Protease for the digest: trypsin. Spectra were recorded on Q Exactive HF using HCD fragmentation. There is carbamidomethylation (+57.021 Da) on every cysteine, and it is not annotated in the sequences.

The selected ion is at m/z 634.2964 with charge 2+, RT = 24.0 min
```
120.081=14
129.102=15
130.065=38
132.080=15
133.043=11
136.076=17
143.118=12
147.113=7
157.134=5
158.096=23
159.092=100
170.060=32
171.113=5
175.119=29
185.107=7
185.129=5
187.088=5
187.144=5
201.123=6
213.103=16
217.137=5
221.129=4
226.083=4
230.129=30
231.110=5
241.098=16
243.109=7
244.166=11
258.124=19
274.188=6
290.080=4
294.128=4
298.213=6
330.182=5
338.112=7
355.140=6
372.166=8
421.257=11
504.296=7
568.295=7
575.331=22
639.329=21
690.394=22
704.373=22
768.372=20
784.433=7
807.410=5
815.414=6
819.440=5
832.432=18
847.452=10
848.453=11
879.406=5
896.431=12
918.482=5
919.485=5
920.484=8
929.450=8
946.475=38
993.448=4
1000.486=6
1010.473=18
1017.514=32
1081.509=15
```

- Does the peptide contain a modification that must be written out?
  Yes, report oxidation on M7.

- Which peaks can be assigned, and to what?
  y1 at 175.119, y2 at 274.188, y3 at 421.257, y4 at 568.295, y5 at 639.329, y6 at 768.372, y7 at 896.431, y8 at 1010.473, y9 at 1081.509, b2 at 258.124, b3 at 372.166, y4-CH4SO at 504.296, y5-CH4SO at 575.331, y6-CH4SO at 704.373, y7-CH4SO at 832.432, y7-NH3 at 879.406, y8-CH4SO at 946.475, y8-NH3 at 993.448, y9-CH4SO at 1017.514, b3-NH3 at 355.140, a2 at 230.129, imm F at 120.081, imm W at 159.092

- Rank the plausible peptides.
  1. WANQEAM(+15.99)FVR: confident, 99%

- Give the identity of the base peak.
  The m/z 159.092 peak is imm W, meaning the immonium ion of tryptophan.

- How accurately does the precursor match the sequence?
  Expected m/z 634.2980; deviation -2.6 ppm.